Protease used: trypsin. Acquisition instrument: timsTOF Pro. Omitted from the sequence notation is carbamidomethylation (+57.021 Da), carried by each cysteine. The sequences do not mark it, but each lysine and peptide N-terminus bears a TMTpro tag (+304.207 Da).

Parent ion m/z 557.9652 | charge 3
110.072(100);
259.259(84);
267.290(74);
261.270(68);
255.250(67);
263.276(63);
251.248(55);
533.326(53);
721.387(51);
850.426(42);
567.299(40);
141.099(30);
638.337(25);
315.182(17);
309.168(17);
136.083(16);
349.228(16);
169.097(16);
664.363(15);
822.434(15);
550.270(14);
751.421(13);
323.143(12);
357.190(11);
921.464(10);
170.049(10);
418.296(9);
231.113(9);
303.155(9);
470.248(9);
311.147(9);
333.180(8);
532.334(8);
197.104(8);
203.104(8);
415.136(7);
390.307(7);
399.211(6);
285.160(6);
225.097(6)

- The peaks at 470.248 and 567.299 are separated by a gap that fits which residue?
  The difference is 97.051, which corresponds to proline (P), residue mass 97.053.

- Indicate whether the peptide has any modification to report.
  No.

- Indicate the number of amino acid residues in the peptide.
  Number of residues: 13.

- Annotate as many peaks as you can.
  immonium H	110.072
a1	390.307
y3	399.211
b1	418.296
y4	470.248
b2	533.326
y5-NH3	550.270
y5	567.299
y6	638.337
b3	664.363
b4	721.387
y7	751.421
a5	822.434
b5	850.426
b6	921.464

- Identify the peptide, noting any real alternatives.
  LDMGEALAPASHR
Estimated confidence: 0.99
Alternatives: none in contention

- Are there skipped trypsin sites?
  There are none.

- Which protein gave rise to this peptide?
  Proline-, glutamic acid- and leucine-rich protein 1 (Pelp1, A0A8C2LCM9), residues 500 to 512 (shared; other genes: 1).

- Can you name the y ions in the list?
  y3, y4, y5, y6 and y7.